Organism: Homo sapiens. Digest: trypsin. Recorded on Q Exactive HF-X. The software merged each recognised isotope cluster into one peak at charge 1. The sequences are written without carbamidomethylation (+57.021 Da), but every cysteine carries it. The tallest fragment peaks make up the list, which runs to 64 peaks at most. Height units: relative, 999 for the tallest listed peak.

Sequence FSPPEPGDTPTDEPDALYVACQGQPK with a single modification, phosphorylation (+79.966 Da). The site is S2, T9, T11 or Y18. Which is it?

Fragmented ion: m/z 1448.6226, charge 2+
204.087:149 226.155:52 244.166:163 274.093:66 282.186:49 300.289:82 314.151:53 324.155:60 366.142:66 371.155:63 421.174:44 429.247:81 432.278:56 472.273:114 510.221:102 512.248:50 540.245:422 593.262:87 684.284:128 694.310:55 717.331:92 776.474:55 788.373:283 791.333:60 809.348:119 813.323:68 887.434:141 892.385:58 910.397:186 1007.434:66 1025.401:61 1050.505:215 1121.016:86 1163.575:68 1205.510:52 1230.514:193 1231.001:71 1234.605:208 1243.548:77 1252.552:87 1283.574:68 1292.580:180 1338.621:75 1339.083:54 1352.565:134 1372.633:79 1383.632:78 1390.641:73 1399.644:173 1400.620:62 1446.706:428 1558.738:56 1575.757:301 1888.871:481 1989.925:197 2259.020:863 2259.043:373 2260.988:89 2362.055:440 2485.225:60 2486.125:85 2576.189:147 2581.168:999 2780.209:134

When tested against y18 at 1989.925 and y21 at 2259.020, the placement at S2 holds and the placement at T9 does not. There is a fit between y17 at 1888.871, y18 at 1989.925 and y21 at 2259.020 and S2, and none between y17 at 1888.871, y18 at 1989.925 and y21 at 2259.020 and T11. The assignment to S2 agrees with y13 at 1446.706, y17 at 1888.871 and y21 at 2259.020, while the assignment to Y18 does not. The modification sits at S2, so the peptide is FS(+79.97)PPEPGDTPTDEPDALYVACQGQPK.

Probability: 0.99
Annotated peaks:
mz,ion
244.166,y2
429.247,y4
717.331,y6
788.373,y7
887.434,y8
1050.505,y9
1163.575,y10
1446.706,y13
1575.757,y14
1888.871,y17
1989.925,y18
2259.020,y21
226.155,y2-H2O
1558.738,y14-NH3
1121.016,y21-H2O 2+
314.151,b3-H3PO4
540.245,b5-H3PO4
694.310,b7-H3PO4
809.348,b8-H3PO4
910.397,b9-H3PO4
1007.434,b10-H3PO4
1352.565,b13-H3PO4
1399.644,precursor-H3PO4 2+
324.155,internal PPE
371.155,internal PGDT